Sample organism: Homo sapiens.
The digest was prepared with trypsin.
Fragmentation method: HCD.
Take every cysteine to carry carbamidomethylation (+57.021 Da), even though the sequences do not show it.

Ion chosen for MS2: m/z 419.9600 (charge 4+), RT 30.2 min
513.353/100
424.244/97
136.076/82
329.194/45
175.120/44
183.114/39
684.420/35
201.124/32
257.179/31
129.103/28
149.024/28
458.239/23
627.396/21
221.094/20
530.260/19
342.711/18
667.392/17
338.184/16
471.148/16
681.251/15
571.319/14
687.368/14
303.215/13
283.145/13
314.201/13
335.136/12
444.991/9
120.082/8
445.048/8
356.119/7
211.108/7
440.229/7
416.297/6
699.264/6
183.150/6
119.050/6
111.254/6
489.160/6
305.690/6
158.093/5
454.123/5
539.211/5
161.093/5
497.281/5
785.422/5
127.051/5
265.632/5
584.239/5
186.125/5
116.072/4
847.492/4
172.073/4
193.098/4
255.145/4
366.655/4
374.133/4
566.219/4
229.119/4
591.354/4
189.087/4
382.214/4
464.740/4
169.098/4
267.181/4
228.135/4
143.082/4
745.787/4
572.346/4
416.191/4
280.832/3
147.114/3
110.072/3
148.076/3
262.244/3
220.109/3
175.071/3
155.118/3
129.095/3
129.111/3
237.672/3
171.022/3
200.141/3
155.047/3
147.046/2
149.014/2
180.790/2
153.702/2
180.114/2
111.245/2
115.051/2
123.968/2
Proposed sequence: EVDSGNDIYGNPIKR, probability 90%
Modifications: none
Formula: C71H113N21O26
Theoretical neutral mass: 1675.8166 Da
Error: -3.4 ppm
Explained intensity: 55%
Backbone bonds with an ion: 8 of 14
Observed mass: 1675.811 Da
Explained peaks: 136.076 Imm-Y | 158.093 y1-NH3 | 172.073 internal GN | 175.120 y1 | 193.098 internal YG-CO | 200.141 y3-NH3++ | 201.124 a2 | 211.108 b2-H2O | 221.094 internal YG | 229.119 b2 | 257.179 y4++ | 303.215 y2 | 305.690 y5-NH3++ | 314.201 y5++ | 335.136 internal YGN | 342.711 y6++ | 374.133 internal DSGN | 416.297 y3 | 424.244 y7++ | 513.353 y4 | 584.239 b6-H2O | 627.396 y5 | 667.392 y6-NH3 | 684.420 y6 | 699.264 b7-H2O